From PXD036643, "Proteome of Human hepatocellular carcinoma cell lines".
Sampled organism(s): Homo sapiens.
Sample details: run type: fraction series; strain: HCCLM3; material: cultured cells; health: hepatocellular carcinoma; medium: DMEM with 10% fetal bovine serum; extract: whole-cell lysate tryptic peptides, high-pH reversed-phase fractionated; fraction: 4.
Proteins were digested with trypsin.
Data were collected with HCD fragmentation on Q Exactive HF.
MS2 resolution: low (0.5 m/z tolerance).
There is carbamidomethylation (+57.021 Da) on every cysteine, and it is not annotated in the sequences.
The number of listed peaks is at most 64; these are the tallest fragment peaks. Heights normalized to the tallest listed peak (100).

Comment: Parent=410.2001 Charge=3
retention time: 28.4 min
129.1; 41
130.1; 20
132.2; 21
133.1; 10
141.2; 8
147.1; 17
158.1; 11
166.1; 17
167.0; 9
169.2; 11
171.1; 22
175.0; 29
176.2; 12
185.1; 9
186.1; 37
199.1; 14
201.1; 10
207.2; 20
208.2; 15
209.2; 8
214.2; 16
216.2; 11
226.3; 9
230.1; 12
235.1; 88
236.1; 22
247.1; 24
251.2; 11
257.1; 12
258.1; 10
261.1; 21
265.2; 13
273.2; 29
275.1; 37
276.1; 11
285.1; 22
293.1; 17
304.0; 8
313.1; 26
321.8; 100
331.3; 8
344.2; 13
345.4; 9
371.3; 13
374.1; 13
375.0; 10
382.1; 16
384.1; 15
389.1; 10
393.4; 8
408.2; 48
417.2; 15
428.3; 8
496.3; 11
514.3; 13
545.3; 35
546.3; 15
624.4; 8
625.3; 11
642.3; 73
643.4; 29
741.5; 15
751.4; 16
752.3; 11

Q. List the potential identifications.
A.
1. NCNVVPHFNK: high

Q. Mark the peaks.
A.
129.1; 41 [y1-H2O]
130.1; 20 [n/a]
132.2; 21 [n/a]
133.1; 10 [n/a]
141.2; 8 [n/a]
147.1; 17 [y1]
158.1; 11 [n/a]
166.1; 17 [n/a]
167.0; 9 [n/a]
169.2; 11 [n/a]
171.1; 22 [n/a]
175.0; 29 [n/a]
176.2; 12 [n/a]
185.1; 9 [n/a]
186.1; 37 [n/a]
199.1; 14 [n/a]
201.1; 10 [n/a]
207.2; 20 [n/a]
208.2; 15 [n/a]
209.2; 8 [n/a]
214.2; 16 [n/a]
216.2; 11 [n/a]
226.3; 9 [n/a]
230.1; 12 [n/a]
235.1; 88 [n/a]
236.1; 22 [n/a]
247.1; 24 [n/a]
251.2; 11 [n/a]
257.1; 12 [n/a]
258.1; 10 [n/a]
261.1; 21 [y2]
265.2; 13 [n/a]
273.2; 29 [n/a]
275.1; 37 [b2]
276.1; 11 [n/a]
285.1; 22 [n/a]
293.1; 17 [n/a]
304.0; 8 [n/a]
313.1; 26 [n/a]
321.8; 100 [y5++]
331.3; 8 [n/a]
344.2; 13 [n/a]
345.4; 9 [n/a]
371.3; 13 [y6++]
374.1; 13 [n/a]
375.0; 10 [n/a]
382.1; 16 [n/a]
384.1; 15 [n/a]
389.1; 10 [b3]
393.4; 8 [n/a]
408.2; 48 [y3]
417.2; 15 [n/a]
428.3; 8 [n/a]
496.3; 11 [n/a]
514.3; 13 [n/a]
545.3; 35 [y4]
546.3; 15 [y4 isotope]
624.4; 8 [y5-H2O]
625.3; 11 [n/a]
642.3; 73 [y5]
643.4; 29 [y5 isotope]
741.5; 15 [n/a]
751.4; 16 [n/a]
752.3; 11 [n/a]